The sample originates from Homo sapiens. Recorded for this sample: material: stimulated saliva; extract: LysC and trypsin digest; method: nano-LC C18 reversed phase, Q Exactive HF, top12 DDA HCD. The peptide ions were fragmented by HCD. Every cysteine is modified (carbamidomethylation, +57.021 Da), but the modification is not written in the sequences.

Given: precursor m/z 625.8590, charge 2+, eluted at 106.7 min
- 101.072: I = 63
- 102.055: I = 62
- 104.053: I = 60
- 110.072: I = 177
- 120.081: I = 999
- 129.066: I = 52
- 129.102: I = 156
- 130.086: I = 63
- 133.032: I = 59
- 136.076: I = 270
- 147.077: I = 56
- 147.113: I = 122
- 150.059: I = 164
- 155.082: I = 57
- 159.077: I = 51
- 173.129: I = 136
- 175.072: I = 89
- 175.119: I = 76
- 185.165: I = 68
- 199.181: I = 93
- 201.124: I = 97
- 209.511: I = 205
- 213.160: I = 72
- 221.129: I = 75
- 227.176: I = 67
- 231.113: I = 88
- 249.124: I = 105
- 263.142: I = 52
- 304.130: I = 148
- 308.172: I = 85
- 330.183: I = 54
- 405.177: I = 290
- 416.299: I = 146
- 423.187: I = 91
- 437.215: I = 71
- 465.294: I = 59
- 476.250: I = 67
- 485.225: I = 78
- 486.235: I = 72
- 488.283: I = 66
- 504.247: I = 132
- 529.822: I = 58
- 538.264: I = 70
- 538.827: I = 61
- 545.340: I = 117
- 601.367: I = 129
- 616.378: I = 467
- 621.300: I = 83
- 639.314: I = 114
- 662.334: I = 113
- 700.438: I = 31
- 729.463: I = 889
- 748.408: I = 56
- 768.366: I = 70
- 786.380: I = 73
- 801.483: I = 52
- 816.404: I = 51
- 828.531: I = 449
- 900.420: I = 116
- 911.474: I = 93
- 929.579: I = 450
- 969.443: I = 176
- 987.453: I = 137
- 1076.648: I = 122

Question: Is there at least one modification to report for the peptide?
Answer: No, none.

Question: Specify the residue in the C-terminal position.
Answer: Lysine [K].

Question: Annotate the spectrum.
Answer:
- y(1) +K, 147.11
- y(3) +LR, 416.30
- y(4) +E, 545.34
- y(5) +A, 616.38
- y(6) +L, 729.46
- y(7) +V, 828.53
- y(8) +T, 929.58
- y(8) 2+, 465.29
- y(9) +F, 1076.65
- y(9) 2+, 538.83
- b(2) +SS, 175.07
- b(4) +FT, 423.19
- y(1)-H2O, 129.10
- y(1)-NH3, 130.09
- y(9)-H2O 2+, 529.82
- b(3)-H2O, 304.13
- b(4)-H2O, 405.18
- b(5)-H2O, 504.25
- a(2), 147.08
- int. TV-CO, 173.13
- int. VL-CO, 185.17
- int. TV, 201.12
- int. VL, 213.16
- int. FT-CO, 221.13
- int. FT-H2O, 231.11
- int. FT, 249.12
- imm E, 102.06
- imm F, 120.08

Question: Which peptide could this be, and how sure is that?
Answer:
#1 SSFTVLAELRK (confidence 0.99)

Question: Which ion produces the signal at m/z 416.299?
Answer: For m/z 416.299, the assignment is y(3): the last 3 residues (LRK), charge 1+.

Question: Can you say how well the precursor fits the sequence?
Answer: The error is +0.3 ppm, given a calculated m/z of 625.8588.